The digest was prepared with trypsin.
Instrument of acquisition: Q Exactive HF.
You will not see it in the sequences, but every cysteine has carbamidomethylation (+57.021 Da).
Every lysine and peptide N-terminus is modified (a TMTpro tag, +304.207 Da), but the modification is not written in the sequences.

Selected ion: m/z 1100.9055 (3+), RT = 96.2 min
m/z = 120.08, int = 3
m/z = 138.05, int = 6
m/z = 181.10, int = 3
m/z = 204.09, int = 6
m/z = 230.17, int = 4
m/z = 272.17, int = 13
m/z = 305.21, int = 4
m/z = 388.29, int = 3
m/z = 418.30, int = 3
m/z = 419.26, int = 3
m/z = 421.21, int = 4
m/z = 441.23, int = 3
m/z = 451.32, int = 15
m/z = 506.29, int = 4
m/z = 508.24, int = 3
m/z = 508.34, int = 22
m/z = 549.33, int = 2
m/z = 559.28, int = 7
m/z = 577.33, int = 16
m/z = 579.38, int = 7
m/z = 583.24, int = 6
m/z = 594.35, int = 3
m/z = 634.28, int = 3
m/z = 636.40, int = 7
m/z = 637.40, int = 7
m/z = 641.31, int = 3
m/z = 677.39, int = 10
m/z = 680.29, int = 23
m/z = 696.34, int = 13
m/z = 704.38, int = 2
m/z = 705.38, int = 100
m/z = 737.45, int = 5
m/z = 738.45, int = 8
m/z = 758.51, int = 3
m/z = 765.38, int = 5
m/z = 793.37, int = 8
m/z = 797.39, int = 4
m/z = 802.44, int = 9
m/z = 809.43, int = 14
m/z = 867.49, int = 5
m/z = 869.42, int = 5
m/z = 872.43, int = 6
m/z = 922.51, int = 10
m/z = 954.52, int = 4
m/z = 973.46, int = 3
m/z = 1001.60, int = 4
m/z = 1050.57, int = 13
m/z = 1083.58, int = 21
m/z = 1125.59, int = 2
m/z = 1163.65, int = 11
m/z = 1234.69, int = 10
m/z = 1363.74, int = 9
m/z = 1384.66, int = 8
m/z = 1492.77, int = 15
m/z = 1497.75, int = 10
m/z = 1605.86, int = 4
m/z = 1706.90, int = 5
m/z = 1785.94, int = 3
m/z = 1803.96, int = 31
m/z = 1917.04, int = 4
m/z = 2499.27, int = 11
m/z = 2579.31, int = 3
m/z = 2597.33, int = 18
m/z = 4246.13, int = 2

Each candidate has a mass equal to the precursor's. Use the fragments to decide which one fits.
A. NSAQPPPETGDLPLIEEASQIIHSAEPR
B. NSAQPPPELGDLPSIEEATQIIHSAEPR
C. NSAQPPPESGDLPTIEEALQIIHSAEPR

C, NSAQPPPESGDLPTIEEALQIIHSAEPR.

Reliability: 0.99
Identified fragments: 272.17 -> y2 | 305.21 -> whole tag | 419.26 -> b1 | 421.21 -> int. PPPE | 441.23 -> int. PTIE | 506.29 -> b2 | 508.24 -> int. PPPES | 549.33 -> a3 | 559.28 -> y5 | 577.33 -> b3 | 583.24 -> int. PPESGD | 641.31 -> int. PTIEEA | 677.39 -> a4 | 696.34 -> y6 | 705.38 -> b4 | 802.44 -> b5 | 809.43 -> y7 | 922.51 -> y8 | 1050.57 -> y9 | 1125.59 -> b8 | 1163.65 -> y10 | 1234.69 -> y11 | 1363.74 -> y12 | 1384.66 -> b11 | 1492.77 -> y13 | 1497.75 -> b12 | 1605.86 -> y14 | 1706.90 -> y15 | 1785.94 -> y16-H2O | 1803.96 -> y16 | 1917.04 -> y17 | 2499.27 -> y23 | 2579.31 -> y24-NH3